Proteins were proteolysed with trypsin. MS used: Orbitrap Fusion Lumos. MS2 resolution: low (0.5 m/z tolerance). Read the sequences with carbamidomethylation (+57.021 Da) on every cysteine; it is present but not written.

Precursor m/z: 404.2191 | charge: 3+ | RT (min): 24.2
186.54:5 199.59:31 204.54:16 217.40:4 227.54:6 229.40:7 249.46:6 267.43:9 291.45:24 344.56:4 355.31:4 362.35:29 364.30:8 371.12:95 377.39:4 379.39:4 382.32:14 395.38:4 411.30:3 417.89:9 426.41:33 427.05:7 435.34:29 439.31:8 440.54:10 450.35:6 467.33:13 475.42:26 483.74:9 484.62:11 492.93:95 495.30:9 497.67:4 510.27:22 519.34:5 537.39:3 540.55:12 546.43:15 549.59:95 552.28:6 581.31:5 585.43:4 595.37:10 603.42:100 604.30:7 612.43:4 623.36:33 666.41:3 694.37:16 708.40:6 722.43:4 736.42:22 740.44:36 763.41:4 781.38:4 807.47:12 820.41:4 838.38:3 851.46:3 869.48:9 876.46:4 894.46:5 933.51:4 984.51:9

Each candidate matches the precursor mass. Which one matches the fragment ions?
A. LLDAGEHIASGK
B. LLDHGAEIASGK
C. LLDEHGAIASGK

Answer: C (LLDEHGAIASGK). Matching the b and y ions to the spectrum gives 13 for A, 12 for B and 15 for C.

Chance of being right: 0.99
Explained peaks: 291.45: y3; 362.35: y4; 371.12: y8^2+; 426.41: y9-H2O^2+; 435.34: y9^2+; 475.42: y5; 492.93: y10^2+; 495.30: b10-H2O^2+; 540.55: y11-H2O^2+; 546.43: y6; 549.59: y11^2+; 585.43: y7-H2O; 603.42: y7; 604.30: y7 13C; 736.42: b7; 740.44: y8; 869.48: y9; 984.51: y10